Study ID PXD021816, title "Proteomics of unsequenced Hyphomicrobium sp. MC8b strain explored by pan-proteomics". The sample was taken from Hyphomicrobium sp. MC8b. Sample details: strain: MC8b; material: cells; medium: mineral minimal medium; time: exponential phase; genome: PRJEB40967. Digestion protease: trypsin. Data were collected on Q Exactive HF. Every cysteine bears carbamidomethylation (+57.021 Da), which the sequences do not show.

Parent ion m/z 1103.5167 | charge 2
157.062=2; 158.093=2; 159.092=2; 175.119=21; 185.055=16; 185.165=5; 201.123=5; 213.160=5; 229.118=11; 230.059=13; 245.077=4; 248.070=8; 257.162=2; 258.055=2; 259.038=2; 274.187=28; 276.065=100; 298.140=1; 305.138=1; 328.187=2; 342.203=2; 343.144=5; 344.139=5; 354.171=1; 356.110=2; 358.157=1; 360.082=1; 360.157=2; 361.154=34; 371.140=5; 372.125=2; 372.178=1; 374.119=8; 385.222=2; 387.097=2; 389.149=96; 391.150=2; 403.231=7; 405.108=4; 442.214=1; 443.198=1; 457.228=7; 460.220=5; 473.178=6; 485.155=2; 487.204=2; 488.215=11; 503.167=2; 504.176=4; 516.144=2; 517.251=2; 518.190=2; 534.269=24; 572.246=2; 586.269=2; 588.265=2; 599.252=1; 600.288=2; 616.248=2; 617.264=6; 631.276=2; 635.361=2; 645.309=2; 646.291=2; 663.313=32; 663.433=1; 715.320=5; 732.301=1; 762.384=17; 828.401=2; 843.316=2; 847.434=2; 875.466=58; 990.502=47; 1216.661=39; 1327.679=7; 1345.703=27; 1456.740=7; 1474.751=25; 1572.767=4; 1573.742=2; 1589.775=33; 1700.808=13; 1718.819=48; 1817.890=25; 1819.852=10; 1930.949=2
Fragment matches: 158.09 y1-NH3, 175.12 y1, 185.17 internal IV-CO, 201.12 internal DI-CO, 213.16 internal IV, 229.12 internal DI, 245.08 internal ED, 248.07 a2, 257.16 y2-NH3, 258.06 b2-H2O, 274.19 y2, 276.07 b2, 328.19 internal DIV, 342.20 internal IVE, 356.11 internal EDE-H2O, 360.16 internal VEM, 361.15 a3, 371.14 b3-H2O, 372.18 internal EEL, 374.12 internal EDE, 385.22 y3-H2O, 389.15 b3, 403.23 y3, 457.23 internal DIVE, 460.22 a4, 487.20 internal DEEL, 488.22 b4, 517.25 y4-NH3, 534.27 y4, 599.25 b5-H2O, 617.26 b5, 645.31 y5-H2O, 646.29 y5-NH3, 663.31 y5, 762.38 y6, 843.32 b7-H2O, 875.47 y7, 990.50 y8, 1216.66 y10, 1327.68 y11-H2O, 1345.70 y11, 1456.74 y12-H2O, 1474.75 y12, 1572.77 y13-NH3, 1589.78 y13, 1700.81 y14-H2O, 1718.82 y14, 1817.89 y15, 1930.95 y16
Peptide call: CDIVEDEELLDLVEMEVR
Estimated probability: 0.99
Molecular formula: C92H152N22O36S2
Calculated monoisotopic mass: 2205.0181 Da
Cleavages seen: 15 of 17
Measured neutral mass: 2205.019 Da